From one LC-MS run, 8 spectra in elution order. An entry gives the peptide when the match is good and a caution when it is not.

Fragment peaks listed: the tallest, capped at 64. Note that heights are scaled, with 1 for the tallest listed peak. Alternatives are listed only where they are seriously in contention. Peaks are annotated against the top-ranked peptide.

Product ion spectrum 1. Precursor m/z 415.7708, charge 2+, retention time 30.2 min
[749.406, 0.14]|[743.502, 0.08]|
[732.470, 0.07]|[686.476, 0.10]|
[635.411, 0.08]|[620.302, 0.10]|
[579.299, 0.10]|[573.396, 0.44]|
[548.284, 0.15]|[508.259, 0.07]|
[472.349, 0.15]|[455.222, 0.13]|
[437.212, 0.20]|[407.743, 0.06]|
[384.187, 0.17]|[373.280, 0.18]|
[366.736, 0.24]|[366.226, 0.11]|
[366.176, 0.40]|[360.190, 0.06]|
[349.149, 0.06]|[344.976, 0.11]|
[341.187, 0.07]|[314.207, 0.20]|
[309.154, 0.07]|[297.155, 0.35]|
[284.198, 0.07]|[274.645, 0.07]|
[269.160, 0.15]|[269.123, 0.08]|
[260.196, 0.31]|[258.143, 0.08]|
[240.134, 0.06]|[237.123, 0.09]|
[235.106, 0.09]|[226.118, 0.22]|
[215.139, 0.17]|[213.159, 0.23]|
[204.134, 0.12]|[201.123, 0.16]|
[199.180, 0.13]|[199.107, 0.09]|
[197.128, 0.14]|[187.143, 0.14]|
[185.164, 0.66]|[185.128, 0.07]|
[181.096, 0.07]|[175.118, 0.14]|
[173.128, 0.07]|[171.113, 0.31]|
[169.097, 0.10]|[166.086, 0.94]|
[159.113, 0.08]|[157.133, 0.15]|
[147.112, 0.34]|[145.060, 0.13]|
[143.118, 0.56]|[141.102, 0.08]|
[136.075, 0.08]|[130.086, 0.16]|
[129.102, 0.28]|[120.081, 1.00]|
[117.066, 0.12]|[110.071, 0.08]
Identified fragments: 573.396: y5, 147.112: y1, 260.196: y2, 129.102: y1-H2O, 373.280: y3, 130.086: y1-NH3, 472.349: y4, 145.060: b2, 117.066: a2, 686.476: y6, 258.143: b3, 743.502: y7, 240.134: b3-H2O
Sequences that fit:
* SGITVILK (prob. 99%)

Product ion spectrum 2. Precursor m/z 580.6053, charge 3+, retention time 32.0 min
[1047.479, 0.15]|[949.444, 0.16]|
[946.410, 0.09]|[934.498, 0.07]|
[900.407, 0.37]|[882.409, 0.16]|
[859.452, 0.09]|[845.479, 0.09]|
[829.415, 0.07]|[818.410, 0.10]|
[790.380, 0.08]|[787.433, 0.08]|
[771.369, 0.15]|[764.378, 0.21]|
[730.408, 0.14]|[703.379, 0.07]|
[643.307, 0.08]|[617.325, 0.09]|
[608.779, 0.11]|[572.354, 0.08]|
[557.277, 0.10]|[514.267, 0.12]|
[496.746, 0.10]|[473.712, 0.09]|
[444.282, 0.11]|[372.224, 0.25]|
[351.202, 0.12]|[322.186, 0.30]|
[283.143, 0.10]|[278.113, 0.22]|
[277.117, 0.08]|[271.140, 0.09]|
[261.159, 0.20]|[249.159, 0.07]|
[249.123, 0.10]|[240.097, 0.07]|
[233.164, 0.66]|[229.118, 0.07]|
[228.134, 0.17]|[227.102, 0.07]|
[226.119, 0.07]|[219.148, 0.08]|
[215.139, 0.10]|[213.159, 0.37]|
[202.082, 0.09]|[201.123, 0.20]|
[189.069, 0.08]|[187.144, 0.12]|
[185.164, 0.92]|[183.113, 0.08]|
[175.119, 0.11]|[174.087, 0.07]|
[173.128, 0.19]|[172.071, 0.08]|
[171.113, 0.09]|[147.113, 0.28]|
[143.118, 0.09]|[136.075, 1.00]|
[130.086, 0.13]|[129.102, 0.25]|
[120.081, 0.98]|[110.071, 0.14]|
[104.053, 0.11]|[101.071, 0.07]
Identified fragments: 136.075: imm. Y, 120.081: imm. F, 322.186: y2, 278.113: b3, 110.071: imm. H, 608.779: y11++, 175.119: y1, 104.053: imm. M, 271.140: int(VGN), 473.712: y8++, 946.410: y8, 226.119: int(GPA)
Sequences that fit:
* GGYFVGNVGPAHM(ox)DFR (prob. 90%)
Probably co-isolated: LFEQEYGFK, 2+, precursor 580.79. Ions: 147.113: y1, 261.159: b2, 351.202: y3, 514.267: y4, 643.307: y5, 771.369: y6, 900.407: y7, 1047.479: y8

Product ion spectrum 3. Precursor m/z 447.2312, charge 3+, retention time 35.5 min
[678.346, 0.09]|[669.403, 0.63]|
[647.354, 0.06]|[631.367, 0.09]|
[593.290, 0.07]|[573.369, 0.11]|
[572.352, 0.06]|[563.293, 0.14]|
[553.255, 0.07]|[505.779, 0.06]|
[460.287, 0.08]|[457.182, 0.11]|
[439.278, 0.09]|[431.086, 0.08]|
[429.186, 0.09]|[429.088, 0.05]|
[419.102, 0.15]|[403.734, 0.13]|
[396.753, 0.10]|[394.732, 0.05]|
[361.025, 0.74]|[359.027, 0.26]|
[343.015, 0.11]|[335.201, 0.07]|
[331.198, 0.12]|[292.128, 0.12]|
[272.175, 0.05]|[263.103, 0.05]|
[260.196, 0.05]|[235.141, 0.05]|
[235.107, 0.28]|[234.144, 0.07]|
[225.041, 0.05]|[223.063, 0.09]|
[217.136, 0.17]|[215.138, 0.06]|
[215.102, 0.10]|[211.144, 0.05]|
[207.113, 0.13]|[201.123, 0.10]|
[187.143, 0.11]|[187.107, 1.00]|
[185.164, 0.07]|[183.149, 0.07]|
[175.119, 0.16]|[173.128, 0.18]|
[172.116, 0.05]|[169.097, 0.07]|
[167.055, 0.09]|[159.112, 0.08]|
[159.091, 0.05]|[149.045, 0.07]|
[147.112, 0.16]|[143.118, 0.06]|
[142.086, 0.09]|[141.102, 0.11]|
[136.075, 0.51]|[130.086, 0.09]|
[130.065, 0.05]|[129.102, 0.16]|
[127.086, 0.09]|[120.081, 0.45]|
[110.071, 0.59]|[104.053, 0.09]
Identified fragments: 187.107: a2, 669.403: y6, 110.071: imm. H, 120.081: imm. F, 175.119: y1, 563.293: y10++, 403.734: y7++, 457.182: int(DGFH), 215.102: b2, 505.779: y9++, 572.352: y5
Sequences that fit:
* DVDGFHPLNIGR (prob. 99%)

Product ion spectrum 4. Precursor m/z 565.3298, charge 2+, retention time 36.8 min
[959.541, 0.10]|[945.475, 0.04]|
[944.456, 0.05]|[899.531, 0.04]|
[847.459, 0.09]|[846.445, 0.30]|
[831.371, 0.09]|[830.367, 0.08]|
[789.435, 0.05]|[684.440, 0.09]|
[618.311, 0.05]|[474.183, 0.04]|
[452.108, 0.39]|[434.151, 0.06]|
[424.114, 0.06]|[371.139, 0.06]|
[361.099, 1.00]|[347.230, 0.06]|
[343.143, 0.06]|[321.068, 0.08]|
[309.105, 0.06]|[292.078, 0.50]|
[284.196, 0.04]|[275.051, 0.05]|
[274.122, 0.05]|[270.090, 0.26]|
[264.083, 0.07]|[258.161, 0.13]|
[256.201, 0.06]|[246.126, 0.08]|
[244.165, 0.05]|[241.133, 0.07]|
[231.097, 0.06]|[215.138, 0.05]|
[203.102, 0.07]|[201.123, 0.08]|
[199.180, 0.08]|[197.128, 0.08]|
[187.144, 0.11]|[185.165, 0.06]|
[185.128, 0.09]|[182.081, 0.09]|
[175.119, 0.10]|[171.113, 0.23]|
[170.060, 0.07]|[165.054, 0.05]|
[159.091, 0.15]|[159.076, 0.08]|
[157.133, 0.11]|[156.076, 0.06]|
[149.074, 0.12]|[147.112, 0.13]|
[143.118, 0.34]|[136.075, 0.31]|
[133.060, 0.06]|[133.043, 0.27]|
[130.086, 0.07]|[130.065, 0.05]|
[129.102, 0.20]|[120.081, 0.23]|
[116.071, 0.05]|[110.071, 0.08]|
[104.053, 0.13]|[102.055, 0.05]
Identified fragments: 143.118: a2, 171.113: b2, 129.102: y1-H2O, 147.112: y1, 959.541: y9, 130.086: y1-NH3, 347.230: y3, 256.201: a3, 789.435: y7, 102.055: imm. E, 284.196: b3
Sequences that fit:
* AVIGAELESLK (prob. 99%)

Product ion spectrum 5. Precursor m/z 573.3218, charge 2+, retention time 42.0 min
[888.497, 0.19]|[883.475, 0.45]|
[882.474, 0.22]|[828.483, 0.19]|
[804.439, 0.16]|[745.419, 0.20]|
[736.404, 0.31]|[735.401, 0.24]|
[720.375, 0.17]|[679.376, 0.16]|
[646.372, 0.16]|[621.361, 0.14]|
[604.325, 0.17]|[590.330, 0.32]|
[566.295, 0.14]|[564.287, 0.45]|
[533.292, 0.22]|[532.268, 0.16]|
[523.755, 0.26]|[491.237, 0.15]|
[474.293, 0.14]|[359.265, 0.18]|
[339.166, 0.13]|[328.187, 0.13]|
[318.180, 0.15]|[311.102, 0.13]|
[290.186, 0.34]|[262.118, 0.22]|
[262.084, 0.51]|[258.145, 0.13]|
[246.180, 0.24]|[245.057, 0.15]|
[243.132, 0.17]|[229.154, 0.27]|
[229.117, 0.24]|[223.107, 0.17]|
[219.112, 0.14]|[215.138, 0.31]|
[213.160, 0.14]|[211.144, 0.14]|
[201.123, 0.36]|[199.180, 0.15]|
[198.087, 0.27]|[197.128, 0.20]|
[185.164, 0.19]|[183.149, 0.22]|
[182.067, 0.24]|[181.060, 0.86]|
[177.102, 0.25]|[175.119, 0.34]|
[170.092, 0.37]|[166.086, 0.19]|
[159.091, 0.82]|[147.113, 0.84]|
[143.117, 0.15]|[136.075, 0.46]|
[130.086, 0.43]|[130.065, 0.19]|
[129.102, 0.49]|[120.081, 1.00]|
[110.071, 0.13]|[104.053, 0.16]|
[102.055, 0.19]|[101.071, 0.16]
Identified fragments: 175.119: y1, 533.292: y4, 888.497: y7, 102.055: imm. E, 646.372: y5, 258.145: b3
Sequences that fit:
* TGVELLC(cam)VVR (prob. 75%)

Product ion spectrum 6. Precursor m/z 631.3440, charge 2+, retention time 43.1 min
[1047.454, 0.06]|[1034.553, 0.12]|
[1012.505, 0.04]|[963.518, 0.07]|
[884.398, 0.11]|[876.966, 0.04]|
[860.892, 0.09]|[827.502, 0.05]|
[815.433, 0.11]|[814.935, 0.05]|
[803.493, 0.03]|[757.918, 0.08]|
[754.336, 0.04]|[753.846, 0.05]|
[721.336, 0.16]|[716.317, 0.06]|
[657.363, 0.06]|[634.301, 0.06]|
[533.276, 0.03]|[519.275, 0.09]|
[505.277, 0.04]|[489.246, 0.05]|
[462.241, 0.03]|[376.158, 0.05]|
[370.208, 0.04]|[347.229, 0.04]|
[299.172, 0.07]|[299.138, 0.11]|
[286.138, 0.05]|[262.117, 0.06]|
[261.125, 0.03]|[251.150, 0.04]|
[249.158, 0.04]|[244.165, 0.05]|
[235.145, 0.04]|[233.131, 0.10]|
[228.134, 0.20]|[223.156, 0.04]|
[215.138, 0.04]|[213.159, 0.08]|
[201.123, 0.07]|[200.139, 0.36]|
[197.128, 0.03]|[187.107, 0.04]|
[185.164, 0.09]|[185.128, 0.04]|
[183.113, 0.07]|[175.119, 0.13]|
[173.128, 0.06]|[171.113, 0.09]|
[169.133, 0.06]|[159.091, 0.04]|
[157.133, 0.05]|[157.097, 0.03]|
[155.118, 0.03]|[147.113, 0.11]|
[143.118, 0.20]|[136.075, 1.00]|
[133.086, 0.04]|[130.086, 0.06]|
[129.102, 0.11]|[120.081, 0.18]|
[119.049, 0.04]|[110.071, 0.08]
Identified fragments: 200.139: a2, 228.134: b2, 1034.553: y9, 129.102: y1-H2O, 147.113: y1, 299.172: b3, 963.518: y8, 130.086: y1-NH3, 803.493: y7
Sequences that fit:
* NLAC(cam)TSLELLK (prob. 90%)

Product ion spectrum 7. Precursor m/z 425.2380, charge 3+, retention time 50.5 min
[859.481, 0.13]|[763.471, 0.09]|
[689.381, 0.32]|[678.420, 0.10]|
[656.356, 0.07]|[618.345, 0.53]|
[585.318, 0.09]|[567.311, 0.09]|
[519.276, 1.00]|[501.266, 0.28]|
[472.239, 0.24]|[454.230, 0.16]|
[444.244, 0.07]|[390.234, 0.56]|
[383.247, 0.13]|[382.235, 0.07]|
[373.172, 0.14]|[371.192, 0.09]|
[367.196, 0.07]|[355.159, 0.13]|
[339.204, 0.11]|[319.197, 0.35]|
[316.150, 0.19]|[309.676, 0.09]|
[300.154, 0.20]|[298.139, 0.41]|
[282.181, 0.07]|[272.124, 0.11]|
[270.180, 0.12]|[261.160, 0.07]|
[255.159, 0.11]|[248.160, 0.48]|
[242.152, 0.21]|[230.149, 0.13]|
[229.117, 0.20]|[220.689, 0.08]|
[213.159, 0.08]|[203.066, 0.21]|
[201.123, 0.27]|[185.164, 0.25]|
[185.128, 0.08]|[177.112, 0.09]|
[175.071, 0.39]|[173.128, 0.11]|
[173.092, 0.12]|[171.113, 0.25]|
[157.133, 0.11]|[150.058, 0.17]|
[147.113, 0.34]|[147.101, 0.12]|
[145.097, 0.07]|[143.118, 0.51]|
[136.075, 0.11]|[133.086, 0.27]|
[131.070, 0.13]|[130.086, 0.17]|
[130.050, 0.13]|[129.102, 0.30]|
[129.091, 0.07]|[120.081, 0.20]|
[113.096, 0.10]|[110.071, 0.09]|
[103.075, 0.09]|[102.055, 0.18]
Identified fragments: 519.276: y5, 390.234: y4, 618.345: y6, 143.118: int(GL-CO), 248.160: y2, 298.139: b3-H2O, 175.071: a2, 319.197: y3, 147.113: y1, 689.381: y7, 129.102: y1-H2O, 501.266: y5-H2O, 201.123: int(SL), 171.113: int(GL), 185.164: int(LV-CO), 472.239: b5, 203.066: b2, 300.154: int(AVE), 229.117: int(VE), 316.150: b3, 102.055: imm. E, 130.086: y1-NH3, 454.230: b5-H2O, 373.172: int(EAAT), 859.481: y9, 230.149: y2-H2O, 270.180: int(LVG), 173.092: int(AT), 157.133: int(LA-CO), 272.124: int(EAA), 173.128: int(SL-CO), 585.318: b6, 309.676: y6++, 371.192: int(AVEA), 567.311: b6-H2O, 185.128: int(LA), 213.159: int(LV), 444.244: a5, 656.356: b7, 145.097: int(AT-CO)
Sequences that fit:
* DSLVGLAVEAATK (prob. 99%)

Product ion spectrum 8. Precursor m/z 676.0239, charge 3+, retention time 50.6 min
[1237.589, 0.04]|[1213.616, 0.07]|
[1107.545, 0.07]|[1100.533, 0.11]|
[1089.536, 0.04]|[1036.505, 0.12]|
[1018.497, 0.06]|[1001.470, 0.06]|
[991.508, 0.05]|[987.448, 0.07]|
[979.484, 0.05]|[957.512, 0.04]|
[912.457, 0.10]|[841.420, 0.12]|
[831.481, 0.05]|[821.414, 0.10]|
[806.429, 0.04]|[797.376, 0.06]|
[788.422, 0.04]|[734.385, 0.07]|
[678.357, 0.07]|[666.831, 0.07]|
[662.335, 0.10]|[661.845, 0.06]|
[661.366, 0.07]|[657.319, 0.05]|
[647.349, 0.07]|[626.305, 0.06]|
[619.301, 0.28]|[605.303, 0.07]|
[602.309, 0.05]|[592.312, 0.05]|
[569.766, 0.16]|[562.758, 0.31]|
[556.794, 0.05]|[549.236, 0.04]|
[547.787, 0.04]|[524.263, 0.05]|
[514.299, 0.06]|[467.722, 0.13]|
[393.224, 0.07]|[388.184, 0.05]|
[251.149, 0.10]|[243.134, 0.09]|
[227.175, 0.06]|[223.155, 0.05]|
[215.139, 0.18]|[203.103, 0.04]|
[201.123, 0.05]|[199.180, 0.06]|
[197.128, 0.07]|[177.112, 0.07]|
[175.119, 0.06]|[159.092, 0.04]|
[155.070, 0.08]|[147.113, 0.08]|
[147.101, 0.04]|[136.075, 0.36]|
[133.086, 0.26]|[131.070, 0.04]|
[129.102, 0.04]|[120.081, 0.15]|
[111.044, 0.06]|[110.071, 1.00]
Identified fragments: 136.075: imm. Y, 215.139: a2, 1036.505: y10, 821.414: y7, 243.134: b2, 147.113: y1, 734.385: y6, 647.349: y5, 1107.545: y11, 1018.497: y10-H2O, 388.184: b3-H2O, 979.484: y9, 602.309: y12-NH3++, 1089.536: y11-H2O, 806.429: b7, 129.102: y1-H2O, 788.422: b7-H2O
Sequences that fit:
* ELYSSILLAGGTSSMQQLK (prob. 99%)

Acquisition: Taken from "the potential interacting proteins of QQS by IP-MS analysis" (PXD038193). The biological source of the sample is Arabidopsis thaliana. Cleavage enzyme: trypsin. Spectra were recorded on LTQ using HCD fragmentation.